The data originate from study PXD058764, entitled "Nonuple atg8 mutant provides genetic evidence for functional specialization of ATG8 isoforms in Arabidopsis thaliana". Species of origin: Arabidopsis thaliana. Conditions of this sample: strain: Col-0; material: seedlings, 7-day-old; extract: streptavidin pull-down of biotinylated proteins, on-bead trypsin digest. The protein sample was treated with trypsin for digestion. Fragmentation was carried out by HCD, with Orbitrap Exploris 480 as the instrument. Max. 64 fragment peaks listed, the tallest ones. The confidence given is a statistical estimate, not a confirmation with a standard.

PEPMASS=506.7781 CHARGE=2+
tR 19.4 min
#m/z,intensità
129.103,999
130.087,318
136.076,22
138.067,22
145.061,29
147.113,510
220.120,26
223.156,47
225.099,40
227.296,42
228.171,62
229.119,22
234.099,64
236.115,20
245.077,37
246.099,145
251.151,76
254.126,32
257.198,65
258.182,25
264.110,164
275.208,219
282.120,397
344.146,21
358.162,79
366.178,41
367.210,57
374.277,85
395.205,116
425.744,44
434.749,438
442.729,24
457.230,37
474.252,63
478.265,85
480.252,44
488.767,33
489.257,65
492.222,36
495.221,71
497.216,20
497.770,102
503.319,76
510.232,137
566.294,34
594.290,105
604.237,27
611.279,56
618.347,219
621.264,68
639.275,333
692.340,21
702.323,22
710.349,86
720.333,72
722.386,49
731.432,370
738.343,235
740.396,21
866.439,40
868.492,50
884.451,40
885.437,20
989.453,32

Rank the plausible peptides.
GSHLDEVKK - 0.90

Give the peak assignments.
129.103 y1-H2O | 130.087 y1-NH3 | 145.061 b2 | 147.113 y1 | 223.156 int(HL-CO) | 225.099 int(SH) | 228.171 int(VK) | 229.119 int(LD) | 245.077 int(DE) | 251.151 int(HL) | 254.126 a3 | 257.198 y2-H2O | 258.182 y2-NH3 | 264.110 b3-H2O | 275.208 y2 | 282.120 b3 | 344.146 int(DEV) | 358.162 int(LDE) | 366.178 int(HLD) | 367.210 a4 | 374.277 y3 | 395.205 b4 | 425.744 y7-H2O²⁺ | 434.749 y7²⁺ | 457.230 int(LDEV) | 478.265 y8²⁺ | 492.222 b5-H2O | 495.221 int(HLDE) | 497.770 prec-H2O²⁺ | 503.319 y4 | 510.232 b5 | 611.279 a6 | 618.347 y5 | 621.264 b6-H2O | 639.275 b6 | 710.349 a7 | 720.333 b7-H2O | 731.432 y6 | 738.343 b7 | 866.439 b8 | 868.492 y7